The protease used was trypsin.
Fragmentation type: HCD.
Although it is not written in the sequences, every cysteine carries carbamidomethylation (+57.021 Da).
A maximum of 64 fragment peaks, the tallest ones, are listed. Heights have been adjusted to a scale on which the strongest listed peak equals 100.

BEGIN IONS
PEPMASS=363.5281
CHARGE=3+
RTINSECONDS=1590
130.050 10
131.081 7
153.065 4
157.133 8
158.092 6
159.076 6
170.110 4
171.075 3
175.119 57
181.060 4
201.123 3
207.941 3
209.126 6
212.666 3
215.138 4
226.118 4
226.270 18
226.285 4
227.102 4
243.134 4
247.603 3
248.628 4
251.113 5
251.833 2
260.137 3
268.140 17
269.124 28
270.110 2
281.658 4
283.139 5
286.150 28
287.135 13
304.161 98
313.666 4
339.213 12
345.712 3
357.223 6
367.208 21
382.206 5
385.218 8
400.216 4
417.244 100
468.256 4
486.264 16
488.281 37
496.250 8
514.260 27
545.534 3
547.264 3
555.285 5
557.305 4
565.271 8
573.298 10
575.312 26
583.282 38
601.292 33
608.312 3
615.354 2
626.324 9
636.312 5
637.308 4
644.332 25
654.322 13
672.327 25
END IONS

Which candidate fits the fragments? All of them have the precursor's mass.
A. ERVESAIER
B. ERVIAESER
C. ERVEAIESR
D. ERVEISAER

Choice A (ERVESAIER).

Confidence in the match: secure
Labelled peaks: y(1) +R (175.119), y(2) +E (304.161), y(3) +I (417.244), y(3)(2+) (209.126), y(4) +A (488.281), y(5) +S (575.312), b(2) +ER (286.150), b(3) +V (385.218), b(4) +E (514.260), b(5) +S (601.292), b(6) +A (672.327), y(1)-NH3 (158.092), y(2)-NH3 (287.135), y(3)-NH3 (400.216), y(5)-H2O (557.305), b(2)-H2O (268.140), b(2)-NH3 (269.124), b(3)-H2O (367.208), b(4)-H2O (496.250), b(4)-H2O(2+) (248.628), b(5)-H2O (583.282), b(6)-H2O (654.322), a(3) (357.223), a(4) (486.264), a(5) (573.298), a(6) (644.332), int. SA-CO (131.081), int. SA (159.076), int. IE-CO (215.138), int. IE (243.134)